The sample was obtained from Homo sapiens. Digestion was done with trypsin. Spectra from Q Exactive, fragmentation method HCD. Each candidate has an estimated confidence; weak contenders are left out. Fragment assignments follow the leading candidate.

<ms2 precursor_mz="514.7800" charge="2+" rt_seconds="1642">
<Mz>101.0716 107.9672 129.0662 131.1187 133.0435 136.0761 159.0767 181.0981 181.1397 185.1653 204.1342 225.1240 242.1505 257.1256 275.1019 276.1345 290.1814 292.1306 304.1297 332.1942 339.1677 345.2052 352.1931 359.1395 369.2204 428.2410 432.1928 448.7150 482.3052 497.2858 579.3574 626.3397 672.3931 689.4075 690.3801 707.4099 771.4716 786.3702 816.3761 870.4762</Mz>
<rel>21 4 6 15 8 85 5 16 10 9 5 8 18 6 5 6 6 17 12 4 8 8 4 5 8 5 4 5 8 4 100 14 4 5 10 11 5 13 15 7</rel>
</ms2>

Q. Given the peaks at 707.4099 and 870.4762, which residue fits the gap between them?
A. Observed difference: 163.0663. Matching residue: tyrosine (Y). Residue mass: 163.0633.

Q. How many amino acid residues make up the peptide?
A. Length: 9 residues.

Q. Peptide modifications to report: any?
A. The answer is yes: a heavy SILAC label on R9.

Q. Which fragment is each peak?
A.
579.3574: y(5)
136.0761: imm(Y)
101.0716: imm(Q)
292.1306: internal-YQ
304.1297: b(3)-H2O
707.4099: y(6)
181.1397: y(1)
690.3801: y(6)-NH3
345.2052: y(6)-H2O^2
369.2204: y(3)
482.3052: y(4)
870.4762: y(7)
290.1814: y(5)^2
159.0767: b(2)
689.4075: y(6)-H2O
432.1928: b(4)-H2O
352.1931: y(3)-NH3

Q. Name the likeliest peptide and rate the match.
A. {"GTYQPLSTR(+6.02)": "very strong"}

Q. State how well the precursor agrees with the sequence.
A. The error is +5.9 ppm relative to the theoretical m/z of 514.7770.

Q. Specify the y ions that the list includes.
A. y1, y3, y4, y5, y6 and y7.